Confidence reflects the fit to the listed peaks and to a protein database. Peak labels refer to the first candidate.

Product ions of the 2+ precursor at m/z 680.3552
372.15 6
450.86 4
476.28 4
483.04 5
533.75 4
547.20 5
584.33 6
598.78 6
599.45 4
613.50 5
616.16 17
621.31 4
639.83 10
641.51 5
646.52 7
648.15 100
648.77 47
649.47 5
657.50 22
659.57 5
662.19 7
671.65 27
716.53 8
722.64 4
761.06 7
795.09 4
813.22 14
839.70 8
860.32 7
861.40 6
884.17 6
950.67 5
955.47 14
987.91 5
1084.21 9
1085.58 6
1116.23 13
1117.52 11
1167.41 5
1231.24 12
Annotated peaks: 483.04 (y(4)-NH3), 547.20 (b(5)), 616.16 (y(11) 2+), 662.19 (b(6)), 761.06 (b(7)), 795.09 (y(7)-H2O), 813.22 (y(7)), 860.32 (b(8)), 884.17 (y(8)), 955.47 (y(9)), 1084.21 (y(10)), 1116.23 (b(10)), 1231.24 (y(11))
Matches:
  KM[+15.9949]EAAS[+27.9949]VVQQPK, 90%
Modifications: oxidation on M2 and formylation on S6
Precursor mass error: +6.9 ppm
Bond coverage: 9 of 11
Taxon: Trichococcus patagoniensis
Observed mass: 1358.696 Da
Order not fixed by the main ion series: P11-K12

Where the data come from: Taxon: Trichococcus patagoniensis. Experimental condition: strain: DSM 18806T; material: cells; treatment: growth at 0 °C; extract: French press lysate, in-gel tryptic digest; fraction: gel slice c. Enzyme used for proteolysis: trypsin. The instrument in this experiment was LTQ Orbitrap; ions were fragmented by CID. Fragment tolerance: 0.5 m/z.